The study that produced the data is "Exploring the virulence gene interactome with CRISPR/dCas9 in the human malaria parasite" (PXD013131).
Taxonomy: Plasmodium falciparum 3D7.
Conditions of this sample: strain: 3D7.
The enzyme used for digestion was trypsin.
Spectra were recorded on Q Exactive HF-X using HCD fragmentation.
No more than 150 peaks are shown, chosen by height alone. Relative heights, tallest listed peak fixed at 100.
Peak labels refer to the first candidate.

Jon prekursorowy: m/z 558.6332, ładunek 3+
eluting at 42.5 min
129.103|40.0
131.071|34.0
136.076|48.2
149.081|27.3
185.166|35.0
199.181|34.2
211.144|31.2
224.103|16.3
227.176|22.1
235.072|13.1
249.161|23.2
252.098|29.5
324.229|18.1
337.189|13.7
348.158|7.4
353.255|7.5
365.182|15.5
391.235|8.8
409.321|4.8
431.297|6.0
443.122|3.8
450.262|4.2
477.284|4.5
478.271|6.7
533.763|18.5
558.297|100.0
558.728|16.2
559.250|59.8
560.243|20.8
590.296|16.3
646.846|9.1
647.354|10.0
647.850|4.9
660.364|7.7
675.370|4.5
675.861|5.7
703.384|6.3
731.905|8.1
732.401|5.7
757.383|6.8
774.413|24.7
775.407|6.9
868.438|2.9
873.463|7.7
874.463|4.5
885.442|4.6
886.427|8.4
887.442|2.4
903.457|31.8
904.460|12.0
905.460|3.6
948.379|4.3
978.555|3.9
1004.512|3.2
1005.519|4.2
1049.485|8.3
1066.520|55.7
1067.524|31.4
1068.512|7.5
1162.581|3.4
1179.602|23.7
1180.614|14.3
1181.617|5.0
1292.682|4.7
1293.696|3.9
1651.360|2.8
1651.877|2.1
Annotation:
- y(1)-H2O, 129.10
- imm. Y, 136.08
- int(LI-CO), 199.18
- int(PL), 211.14
- int(LI), 227.18
- b(3)-NH3, 252.10
- int(PLI), 324.23
- b(4)-NH3, 365.18
- y(4), 431.30
- b(5)-H2O, 477.28
- b(5)-NH3, 478.27
- y(9)^2, 533.76
- y(10)^2, 590.30
- y(11)^2, 646.85
- y(6), 660.36
- y(12)^2, 703.38
- y(7)-NH3, 757.38
- y(7), 774.41
- y(8)-H2O, 885.44
- y(8)-NH3, 886.43
- y(8), 903.46
- y(8) iso1, 904.46
- y(8) iso2, 905.46
- y(9)-NH3, 1049.49
- y(9), 1066.52
- y(9) iso1, 1067.52
- y(10)-NH3, 1162.58
- y(10), 1179.60
- y(10) iso1, 1180.61
- y(10) iso2, 1181.62
- y(11), 1292.68
- y(11) iso1, 1293.70
Interpretation: NGPLIIYENDNGVKK, probability 99%
Molecular formula: C74H120N20O24
Monoisotopic mass: 1672.8784 Da
Error: -0.4 ppm
Share of listed intensity explained: 53%
Backbone bonds with an ion: 8 of 14
Source protein: Large ribosomal subunit protein uL4 (PF3D7_0507100, Q8I431)
Residues: 205-219
Precursor neutral mass: 1672.878 Da